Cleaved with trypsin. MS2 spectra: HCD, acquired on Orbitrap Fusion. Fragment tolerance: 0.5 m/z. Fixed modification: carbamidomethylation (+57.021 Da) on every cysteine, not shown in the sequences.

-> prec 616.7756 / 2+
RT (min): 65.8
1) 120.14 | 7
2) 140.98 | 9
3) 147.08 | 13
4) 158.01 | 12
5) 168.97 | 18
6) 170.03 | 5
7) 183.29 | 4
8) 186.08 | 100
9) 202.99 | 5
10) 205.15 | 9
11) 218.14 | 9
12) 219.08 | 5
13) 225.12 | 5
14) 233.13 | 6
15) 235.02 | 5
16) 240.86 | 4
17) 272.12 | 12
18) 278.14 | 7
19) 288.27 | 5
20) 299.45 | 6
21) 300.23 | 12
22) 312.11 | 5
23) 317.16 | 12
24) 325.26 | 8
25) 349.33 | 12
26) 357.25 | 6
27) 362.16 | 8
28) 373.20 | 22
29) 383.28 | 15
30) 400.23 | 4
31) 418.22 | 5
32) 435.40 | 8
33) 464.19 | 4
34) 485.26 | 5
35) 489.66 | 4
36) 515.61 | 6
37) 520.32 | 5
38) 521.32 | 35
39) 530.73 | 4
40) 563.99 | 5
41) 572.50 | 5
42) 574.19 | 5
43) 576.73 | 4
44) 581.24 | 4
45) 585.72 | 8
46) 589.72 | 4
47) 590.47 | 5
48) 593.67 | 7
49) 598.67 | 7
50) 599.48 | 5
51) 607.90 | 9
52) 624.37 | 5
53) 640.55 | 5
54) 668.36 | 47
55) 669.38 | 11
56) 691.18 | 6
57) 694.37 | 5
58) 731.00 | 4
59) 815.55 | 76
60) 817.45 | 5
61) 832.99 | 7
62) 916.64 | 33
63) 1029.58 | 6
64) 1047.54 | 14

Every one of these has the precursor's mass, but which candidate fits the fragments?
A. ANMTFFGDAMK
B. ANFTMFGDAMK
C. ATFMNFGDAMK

A.

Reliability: 0.99
Ion assignments: [(120.14, "imm(F)"), (147.08, "y1"), (158.01, "a2"), (168.97, "b2-17"), (186.08, "b2"), (278.14, "y2"), (300.23, "b3-17"), (317.16, "b3"), (349.33, "y3"), (400.23, "b4-18"), (418.22, "b4"), (464.19, "y4"), (521.32, "y5"), (607.90, "precursor-18(2+)"), (668.36, "y6"), (669.38, "y6 iso1"), (694.37, "b6-18"), (815.55, "y7"), (916.64, "y8"), (1029.58, "y9-18"), (1047.54, "y9")]